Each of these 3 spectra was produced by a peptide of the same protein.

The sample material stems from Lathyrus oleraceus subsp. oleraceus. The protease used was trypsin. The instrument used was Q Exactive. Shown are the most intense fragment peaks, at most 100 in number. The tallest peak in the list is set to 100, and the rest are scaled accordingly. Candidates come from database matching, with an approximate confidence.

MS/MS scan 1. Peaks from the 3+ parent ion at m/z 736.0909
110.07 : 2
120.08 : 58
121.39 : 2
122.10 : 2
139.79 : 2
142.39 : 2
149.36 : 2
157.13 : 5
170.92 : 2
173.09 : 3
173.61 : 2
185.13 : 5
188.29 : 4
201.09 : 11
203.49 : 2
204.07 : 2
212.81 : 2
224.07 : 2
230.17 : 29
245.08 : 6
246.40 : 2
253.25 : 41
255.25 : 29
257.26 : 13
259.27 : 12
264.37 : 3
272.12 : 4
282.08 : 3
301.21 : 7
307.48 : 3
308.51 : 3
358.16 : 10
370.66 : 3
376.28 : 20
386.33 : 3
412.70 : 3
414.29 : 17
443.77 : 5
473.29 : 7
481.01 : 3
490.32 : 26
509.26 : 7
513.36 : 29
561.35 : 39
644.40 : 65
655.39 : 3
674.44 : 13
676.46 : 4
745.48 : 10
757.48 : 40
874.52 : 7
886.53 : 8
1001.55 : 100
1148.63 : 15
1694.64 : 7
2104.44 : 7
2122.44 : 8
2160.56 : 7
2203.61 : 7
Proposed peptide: (tmt)-ALVMLEDFLAEALANK(tmt)
Confidence: high
Ion assignments: imm F 120.08; internal LA-CO 157.13; internal AE-CO 173.09; internal LA 185.13; internal AE 201.09; tag ion 230.17; internal ED 245.08; internal AEA 272.12; b1 301.21; internal LED 358.16; y1 376.28; b2 414.29; y2-NH3 473.29; y2 490.32; b3 513.36; y3 561.35; b4 644.40; y4 674.44; y5 745.48; b5 757.48; y6 874.52; b6 886.53; b7 1001.55; b8 1148.63

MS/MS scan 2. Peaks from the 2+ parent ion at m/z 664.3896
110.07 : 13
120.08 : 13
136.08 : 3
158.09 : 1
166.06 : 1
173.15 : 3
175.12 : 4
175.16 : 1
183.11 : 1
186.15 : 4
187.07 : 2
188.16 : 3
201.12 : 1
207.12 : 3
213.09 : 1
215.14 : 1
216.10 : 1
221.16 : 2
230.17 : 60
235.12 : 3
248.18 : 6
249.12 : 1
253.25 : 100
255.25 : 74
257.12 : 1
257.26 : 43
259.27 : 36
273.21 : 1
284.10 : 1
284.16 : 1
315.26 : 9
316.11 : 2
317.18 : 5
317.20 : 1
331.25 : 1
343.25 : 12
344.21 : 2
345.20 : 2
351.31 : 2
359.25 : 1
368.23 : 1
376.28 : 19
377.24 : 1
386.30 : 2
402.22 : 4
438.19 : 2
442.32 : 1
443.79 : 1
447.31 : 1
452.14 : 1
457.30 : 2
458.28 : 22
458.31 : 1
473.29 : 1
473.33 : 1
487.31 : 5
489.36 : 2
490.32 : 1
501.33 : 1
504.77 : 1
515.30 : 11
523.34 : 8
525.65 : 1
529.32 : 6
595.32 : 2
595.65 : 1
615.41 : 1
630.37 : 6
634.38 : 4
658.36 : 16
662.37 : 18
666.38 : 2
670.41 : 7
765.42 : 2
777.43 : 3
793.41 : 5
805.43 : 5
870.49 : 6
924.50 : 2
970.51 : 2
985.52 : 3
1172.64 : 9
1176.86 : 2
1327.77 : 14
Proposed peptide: (tmt)-IDAEFFK(tmt)
Confidence: high
Ion assignments: imm F 120.08; tag ion 230.17; a1 315.26; internal DAE 316.11; b1 343.25; y1-NH3 359.25; y1 376.28; b2 458.28; a3 501.33; y2 523.34; b3 529.32; a4 630.37; b4 658.36; y3 670.41; a5 777.43; b5 805.43; y5 870.49; y6 985.52; precursor 1327.77

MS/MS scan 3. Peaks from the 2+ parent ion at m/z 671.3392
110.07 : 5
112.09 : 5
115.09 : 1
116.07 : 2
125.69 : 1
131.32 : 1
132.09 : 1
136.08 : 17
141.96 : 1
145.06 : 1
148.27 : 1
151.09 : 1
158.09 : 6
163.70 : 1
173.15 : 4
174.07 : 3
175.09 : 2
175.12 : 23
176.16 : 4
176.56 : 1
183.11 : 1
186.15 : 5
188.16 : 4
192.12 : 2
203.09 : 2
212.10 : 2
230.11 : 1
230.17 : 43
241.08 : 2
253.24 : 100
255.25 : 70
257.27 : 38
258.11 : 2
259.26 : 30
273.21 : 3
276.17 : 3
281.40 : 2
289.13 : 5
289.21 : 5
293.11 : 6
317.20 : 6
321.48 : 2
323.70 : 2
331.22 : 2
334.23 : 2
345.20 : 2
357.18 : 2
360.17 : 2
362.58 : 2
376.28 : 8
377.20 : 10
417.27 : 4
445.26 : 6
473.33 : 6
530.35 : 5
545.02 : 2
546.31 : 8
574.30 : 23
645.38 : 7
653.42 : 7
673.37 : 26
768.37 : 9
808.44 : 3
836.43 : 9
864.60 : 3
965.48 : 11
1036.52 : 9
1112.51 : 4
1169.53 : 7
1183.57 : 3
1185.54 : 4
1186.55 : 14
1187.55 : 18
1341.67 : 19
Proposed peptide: (tmt)-SQEVYEAMR
Confidence: high
Ion assignments: imm R-NH3 112.09; imm Y 136.08; y1-NH3 158.09; y1 175.12; tag ion 230.17; y2-NH3 289.13; a1 289.21; b1 317.20; internal QEV 357.18; y3-NH3 360.17; y3 377.20; a2 417.27; b2 445.26; a3 546.31; b3 574.30; a4 645.38; b4 673.37; y6 768.37; a5 808.44; b5 836.43; b6 965.48; b7 1036.52; precursor 1341.67

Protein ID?
Eukaryotic translation initiation factor 3 subunit C (KIW84_015904, A0A9D5BS69, Pisum sativum).

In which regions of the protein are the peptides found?
ALVMLEDFLAEALANK (121-136), IDAEFFK (377-383), SQEVYEAMR (440-448).

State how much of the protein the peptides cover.
A total of 32 of 929 residues (3%).